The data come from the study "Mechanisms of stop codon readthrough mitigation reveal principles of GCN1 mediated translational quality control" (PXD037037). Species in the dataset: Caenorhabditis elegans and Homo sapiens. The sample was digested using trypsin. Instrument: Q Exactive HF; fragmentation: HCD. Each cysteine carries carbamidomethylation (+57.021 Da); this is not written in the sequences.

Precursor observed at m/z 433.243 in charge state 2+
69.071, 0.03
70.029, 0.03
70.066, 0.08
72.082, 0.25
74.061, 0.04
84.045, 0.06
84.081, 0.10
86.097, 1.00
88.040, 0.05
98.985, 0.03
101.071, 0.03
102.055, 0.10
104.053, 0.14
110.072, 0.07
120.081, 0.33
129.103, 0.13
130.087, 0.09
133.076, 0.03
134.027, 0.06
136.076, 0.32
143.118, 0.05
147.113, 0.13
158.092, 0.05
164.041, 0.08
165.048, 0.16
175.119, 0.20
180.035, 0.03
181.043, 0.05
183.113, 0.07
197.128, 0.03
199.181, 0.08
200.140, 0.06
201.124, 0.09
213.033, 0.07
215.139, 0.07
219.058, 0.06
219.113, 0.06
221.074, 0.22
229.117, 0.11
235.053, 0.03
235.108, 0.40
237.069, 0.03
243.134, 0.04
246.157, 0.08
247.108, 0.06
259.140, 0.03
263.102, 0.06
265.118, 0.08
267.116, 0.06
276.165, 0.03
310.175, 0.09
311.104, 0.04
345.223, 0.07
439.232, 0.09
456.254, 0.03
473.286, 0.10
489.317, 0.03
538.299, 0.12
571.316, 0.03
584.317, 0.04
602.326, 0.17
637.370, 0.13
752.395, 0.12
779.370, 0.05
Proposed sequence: IDVVYTR [0.99]
Calculated monoisotopic mass: 864.4705 Da
Bond coverage: 6 of 6
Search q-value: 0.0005
Species: Caenorhabditis elegans
Precursor neutral mass: 864.471 Da
Assigned peaks:
- 86.097: imm(L/I)
- 136.076: imm(Y)
- 72.082: imm(V)
- 175.119: y1
- 637.370: y5
- 752.395: y6
- 538.299: y4
- 229.117: b2
- 439.232: y3
- 201.124: a2
- 310.175: b3-H2O
- 158.092: y1-NH3
- 88.040: imm(D)
- 74.061: imm(T)
- 259.140: y2-NH3
- 276.165: y2